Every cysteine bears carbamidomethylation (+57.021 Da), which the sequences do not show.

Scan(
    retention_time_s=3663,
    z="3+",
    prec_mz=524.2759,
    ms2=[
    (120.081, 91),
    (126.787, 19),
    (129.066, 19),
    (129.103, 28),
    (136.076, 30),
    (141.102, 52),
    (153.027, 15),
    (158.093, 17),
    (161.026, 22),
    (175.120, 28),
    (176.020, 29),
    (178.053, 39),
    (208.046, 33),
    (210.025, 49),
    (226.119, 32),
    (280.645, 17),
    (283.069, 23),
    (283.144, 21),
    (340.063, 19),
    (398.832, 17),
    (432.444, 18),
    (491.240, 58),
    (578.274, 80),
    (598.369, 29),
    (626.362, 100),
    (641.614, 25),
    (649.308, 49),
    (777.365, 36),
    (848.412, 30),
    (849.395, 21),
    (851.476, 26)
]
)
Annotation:
m/z 175.120: y1 +R
m/z 491.240: y4 +GMQ
m/z 578.274: y5 +S
m/z 649.308: y6 +A
m/z 777.365: y8 +GA
m/z 848.412: y9 +A
m/z 626.362: b6
m/z 851.476: b9 +PAG
m/z 158.093: y1-NH3
m/z 598.369: a6
m/z 226.119: int PAG
Likeliest peptide: AVRDALPAGAASGMQR
Reliability: 99%
Alternative assignments: none
Molecular formula: C64H111N23O21S | Calculated mass: 1569.8046 Da | Precursor mass error: +0.8 ppm | Explained intensity: 45% | Cleavages seen: 8 of 15 | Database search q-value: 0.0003 | From protein: HMG box domain-containing protein (CHLRE_17g702650v5, A0A2K3CP12) | Neutral mass: 1569.806 Da | Residues the ladder does not order: A1-L6, G13-Q15

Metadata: Taxonomy: Chlamydomonas reinhardtii. Peptides were generated by digestion with trypsin. Instrument | Q Exactive.